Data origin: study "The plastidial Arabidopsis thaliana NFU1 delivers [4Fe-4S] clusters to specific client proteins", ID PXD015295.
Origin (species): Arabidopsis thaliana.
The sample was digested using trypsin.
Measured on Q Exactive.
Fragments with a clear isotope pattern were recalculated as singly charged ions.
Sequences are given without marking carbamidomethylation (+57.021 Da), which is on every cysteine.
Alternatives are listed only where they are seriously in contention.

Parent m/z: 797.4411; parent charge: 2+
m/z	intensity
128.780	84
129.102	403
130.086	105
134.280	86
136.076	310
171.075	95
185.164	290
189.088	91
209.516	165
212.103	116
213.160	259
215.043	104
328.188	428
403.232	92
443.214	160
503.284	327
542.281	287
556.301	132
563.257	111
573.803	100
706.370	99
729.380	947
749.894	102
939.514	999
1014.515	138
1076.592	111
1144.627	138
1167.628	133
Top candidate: LVDVDLPIPEPTASK
Chance of being right: 0.99
Modifications: none
Chemical formula: C72H120N16O24
Intensity explained: 68%
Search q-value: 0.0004
Measured neutral mass: 1592.868 Da
Fragment annotation: {"129.102": "y1-18", "130.086": "y1-17", "185.164": "a2", "213.160": "b2", "328.188": "b3", "443.214": "int(DVDL)", "503.284": "y5", "542.281": "b5", "729.380": "y7", "939.514": "y9", "1167.628": "y11"}